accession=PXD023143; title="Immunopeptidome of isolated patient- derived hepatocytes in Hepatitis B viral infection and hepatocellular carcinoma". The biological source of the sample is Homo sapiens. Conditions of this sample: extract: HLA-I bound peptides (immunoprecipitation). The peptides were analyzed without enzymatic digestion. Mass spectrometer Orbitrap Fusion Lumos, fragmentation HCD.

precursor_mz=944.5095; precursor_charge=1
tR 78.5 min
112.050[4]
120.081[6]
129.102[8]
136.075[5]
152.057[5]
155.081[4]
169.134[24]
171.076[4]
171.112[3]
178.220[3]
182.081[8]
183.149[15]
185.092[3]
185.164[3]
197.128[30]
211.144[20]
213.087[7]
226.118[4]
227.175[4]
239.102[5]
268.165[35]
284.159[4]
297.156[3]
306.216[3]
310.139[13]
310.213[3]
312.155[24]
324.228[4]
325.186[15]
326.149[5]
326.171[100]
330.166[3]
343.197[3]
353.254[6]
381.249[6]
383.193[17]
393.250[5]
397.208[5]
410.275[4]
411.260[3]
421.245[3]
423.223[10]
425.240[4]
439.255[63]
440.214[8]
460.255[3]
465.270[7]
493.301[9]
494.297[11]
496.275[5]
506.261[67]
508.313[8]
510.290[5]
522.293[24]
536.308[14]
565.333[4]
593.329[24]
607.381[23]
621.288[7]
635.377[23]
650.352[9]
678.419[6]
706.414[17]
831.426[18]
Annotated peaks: immonium Y = 136.075; y1 = 182.081; a2 = 183.149; b2 = 211.144; y2 = 239.102; int(PVA) = 268.165; y3 = 310.139; int(DPV) = 312.155; b3 = 324.228; int(PVAG) = 325.186; int(PLD) = 326.171; int(DPVA) = 383.193; a4 = 411.260; b4-H2O = 421.245; int(PLDP) = 423.223; int(LDPV) = 425.240; b4 = 439.255; y5 = 506.261; a5 = 508.313; int(PLDPV) = 522.293; b5 = 536.308; int(PLDPVA) = 593.329; a6 = 607.381; y6 = 621.288; b6 = 635.377; a7 = 678.419; b7 = 706.414; y8 = 831.426
Top candidate: IPLDPVAGY
Certainty: 99%
Next best: none in contention
Mods: none
Chemical formula: C45H69N9O13
Theoretical neutral mass: 943.5015 Da
Precursor error: +0.8 ppm
Bond coverage: 8 of 8
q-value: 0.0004
Protein's organism: Bos taurus